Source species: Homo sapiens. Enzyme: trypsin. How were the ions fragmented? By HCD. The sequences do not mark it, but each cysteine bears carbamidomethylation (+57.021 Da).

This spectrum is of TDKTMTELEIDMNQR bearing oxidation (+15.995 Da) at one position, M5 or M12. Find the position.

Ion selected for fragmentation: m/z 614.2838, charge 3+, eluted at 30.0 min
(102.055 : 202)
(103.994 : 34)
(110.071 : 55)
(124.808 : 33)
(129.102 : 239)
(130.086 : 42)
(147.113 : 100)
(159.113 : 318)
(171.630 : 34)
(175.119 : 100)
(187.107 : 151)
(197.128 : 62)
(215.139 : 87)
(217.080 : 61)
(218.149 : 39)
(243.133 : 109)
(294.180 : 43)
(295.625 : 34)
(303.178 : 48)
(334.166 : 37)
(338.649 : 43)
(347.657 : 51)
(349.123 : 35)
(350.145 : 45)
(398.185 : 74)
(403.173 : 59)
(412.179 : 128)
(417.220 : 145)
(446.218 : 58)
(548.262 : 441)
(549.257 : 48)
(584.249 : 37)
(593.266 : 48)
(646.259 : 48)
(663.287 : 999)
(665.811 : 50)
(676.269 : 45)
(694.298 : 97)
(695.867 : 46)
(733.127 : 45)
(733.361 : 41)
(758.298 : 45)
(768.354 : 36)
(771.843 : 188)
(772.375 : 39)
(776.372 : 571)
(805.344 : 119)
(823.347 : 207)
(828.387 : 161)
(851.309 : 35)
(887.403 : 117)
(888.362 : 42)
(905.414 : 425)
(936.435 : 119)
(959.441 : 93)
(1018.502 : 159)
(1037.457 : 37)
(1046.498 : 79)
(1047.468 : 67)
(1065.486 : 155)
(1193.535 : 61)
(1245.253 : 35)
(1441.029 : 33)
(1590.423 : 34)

The site is M5, and the peptide is written TDKTM[Oxidation]TELEIDMNQR. It is M5, and not M12, that fits y4+ at 548.262, y5+ at 663.287 and y6+ at 776.372.

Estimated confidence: 99%
Fragment matches:
- 102.055: imm. E
- 175.119: y1+
- 215.139: int(EL-CO)
- 217.080: b2+
- 243.133: int(EL)
- 303.178: y2+
- 338.649: b6-H2O++
- 347.657: b6++
- 403.173: b7-H2O++
- 412.179: b7++
- 417.220: y3+
- 548.262: y4+
- 593.266: b5+
- 646.259: y5-NH3+
- 663.287: y5+
- 776.372: y6+
- 805.344: b7-H2O+
- 823.347: b7+
- 887.403: y7-H2O+
- 905.414: y7+
- 936.435: b8+
- 1018.502: y8+
- 1047.468: b9-H2O+
- 1065.486: b9+